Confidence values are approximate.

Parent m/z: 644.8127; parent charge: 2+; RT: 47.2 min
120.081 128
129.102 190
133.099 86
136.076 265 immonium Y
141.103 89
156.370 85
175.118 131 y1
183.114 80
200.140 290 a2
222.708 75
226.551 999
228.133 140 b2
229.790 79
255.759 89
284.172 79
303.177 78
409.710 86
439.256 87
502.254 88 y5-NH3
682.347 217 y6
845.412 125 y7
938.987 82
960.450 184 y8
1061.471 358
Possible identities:
1. NLTDYYVSSAR | near certain
Mods: none | Chemical formula: C56H85N15O20 | Explained intensity: 35% | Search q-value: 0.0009 | From protein: Kinesin-domain-containing protein (DAEQUDRAFT_728724, A0A165P3W7)

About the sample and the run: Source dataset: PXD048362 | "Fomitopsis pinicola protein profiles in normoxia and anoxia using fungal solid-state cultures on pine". The biological source of the sample is Fomitopsis pinicola. Enzyme used for proteolysis: trypsin. MS/MS acquired on Orbitrap Exploris 480.